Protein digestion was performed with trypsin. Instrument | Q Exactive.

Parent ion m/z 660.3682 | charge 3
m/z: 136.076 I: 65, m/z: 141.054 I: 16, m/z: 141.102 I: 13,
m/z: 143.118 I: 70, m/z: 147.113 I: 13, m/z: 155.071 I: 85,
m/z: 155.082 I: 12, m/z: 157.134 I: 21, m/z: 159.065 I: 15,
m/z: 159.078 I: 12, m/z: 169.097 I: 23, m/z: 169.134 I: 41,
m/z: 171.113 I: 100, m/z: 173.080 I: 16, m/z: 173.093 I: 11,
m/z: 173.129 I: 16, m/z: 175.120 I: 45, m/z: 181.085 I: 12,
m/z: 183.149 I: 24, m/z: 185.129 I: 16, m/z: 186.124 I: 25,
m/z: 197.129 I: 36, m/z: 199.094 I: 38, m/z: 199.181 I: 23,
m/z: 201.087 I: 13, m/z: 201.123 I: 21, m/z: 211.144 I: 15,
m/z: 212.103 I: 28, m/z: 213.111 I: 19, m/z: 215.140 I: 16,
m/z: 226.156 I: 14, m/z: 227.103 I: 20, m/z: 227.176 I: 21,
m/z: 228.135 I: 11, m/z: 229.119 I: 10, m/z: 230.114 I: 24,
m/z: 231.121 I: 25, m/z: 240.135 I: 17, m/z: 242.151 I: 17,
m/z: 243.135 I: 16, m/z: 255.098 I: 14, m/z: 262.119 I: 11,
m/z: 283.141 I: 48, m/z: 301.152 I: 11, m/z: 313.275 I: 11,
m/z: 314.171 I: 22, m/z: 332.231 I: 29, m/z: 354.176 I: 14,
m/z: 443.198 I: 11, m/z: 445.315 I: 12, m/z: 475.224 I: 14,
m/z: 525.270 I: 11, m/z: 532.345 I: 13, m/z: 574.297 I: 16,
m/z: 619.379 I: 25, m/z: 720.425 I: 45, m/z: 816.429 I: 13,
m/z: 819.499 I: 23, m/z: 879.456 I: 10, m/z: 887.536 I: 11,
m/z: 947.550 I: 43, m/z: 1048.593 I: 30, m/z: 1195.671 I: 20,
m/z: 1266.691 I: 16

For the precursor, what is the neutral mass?
1978.083 Da, i.e. (m/z − 1.00728) × 3.

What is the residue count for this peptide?
It contains 20 residues.

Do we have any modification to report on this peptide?
Yes. Reportable: carbamidomethylation on K19.

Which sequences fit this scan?
VAAGTALEAFTGAVTSSLK(cam)K (prob. 85%) / other (prob. 15%)

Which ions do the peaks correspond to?
147.113 -> y1 | 332.231 -> y2 | 445.315 -> y3 | 532.345 -> y4 | 619.379 -> y5 | 720.425 -> y6 | 819.499 -> y7 | 947.550 -> y9 | 1048.593 -> y10 | 1195.671 -> y11 | 1266.691 -> y12 | 171.113 -> b2 | 242.151 -> b3 | 143.118 -> a2 | 212.103 -> internal-AGT-H2O | 228.135 -> internal-GAV | 230.114 -> internal-AGT | 301.152 -> internal-AAGT | 314.171 -> internal-ALE

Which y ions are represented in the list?
y1, y2, y3, y4, y5, y6, y7, y9, y10, y11 and y12.

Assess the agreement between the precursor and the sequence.
Computed m/z 660.3651, giving +4.7 ppm error.

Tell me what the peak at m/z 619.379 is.
The peak at m/z 619.379 is y5: the last 5 residues (SSLKK), charge 1+.